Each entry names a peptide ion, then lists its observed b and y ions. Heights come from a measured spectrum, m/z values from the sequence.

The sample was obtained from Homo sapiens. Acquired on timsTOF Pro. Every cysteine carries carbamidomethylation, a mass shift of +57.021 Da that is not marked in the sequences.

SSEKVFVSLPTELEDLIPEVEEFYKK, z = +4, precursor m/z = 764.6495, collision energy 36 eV
432.209	44	b4
438.271	48	y3
471.750	71	y7(2+)
531.277	63	b5
536.271	89	y8(2+)
584.798	78	y9(2+)
585.340	35	y4
678.346	81	b6
714.382	70	y5
777.414	75	b7
843.425	27	y6
864.446	35	b8
876.459	49	y14(2+)
940.980	54	y15(2+)
942.493	56	y7
977.530	64	b9
1040.030	100	y17(2+)
1071.536	33	y8
1140.088	57	y19(2+)
1168.589	62	y9
1171.604	25	b21(2+)
1281.672	43	y10

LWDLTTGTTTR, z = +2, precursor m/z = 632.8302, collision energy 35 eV
300.171	21	b2
415.198	53	b3
478.262	18	y4
528.282	32	b4
535.283	21	y5
636.331	44	y6
737.379	77	y7
850.463	42	y8
965.490	100	y9
1151.569	43	y10

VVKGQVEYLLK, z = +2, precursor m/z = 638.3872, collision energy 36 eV
536.344	41	y4
611.388	68	b6
665.387	55	y5
740.430	19	b7
764.455	37	y6
892.514	71	y7
903.493	6	b8
949.535	29	y8
1016.578	39	b9
1077.630	100	y9

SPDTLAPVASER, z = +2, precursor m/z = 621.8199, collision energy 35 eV
300.119	83	b3
401.167	68	b4
514.251	80	b5
561.299	58	y5
585.288	40	b6
658.352	100	y6
682.341	92	b7
729.389	88	y7
842.473	79	y8
943.521	75	y9
1058.548	70	y10

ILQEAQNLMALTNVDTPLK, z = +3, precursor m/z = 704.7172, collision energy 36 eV
355.234	65	b3
357.250	100	y3
458.297	51	y4
484.277	39	b4
555.314	29	b5
573.324	46	y5
672.393	52	y6
683.372	34	b6
786.436	49	y7
797.415	69	b7
887.483	51	y8
910.499	29	b8
1000.567	47	y9
1041.540	26	b9
1071.604	55	y10
1202.645	81	y11